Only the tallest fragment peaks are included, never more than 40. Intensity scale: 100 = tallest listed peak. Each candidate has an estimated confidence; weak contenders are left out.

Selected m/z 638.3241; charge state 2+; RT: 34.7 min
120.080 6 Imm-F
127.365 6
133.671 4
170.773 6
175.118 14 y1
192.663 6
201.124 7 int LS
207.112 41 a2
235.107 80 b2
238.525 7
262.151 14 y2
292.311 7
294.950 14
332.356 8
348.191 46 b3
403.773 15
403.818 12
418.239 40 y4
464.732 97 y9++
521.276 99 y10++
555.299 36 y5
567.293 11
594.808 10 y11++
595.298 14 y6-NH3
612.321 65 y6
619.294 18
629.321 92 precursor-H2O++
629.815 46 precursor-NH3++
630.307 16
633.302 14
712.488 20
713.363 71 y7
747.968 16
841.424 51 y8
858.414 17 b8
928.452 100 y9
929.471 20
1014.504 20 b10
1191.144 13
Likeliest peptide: SFLSQTGHGVSR
Conf.: secure
Mods: none
Formula: C54H86N18O18
Monoisotopic mass: 1274.6367 Da
Cleavages seen: 10 of 11
Precursor neutral mass: 1274.634 Da
Order taken from the database: G9-V10

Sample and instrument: The origin of the sample is Homo sapiens. These are HCD spectra.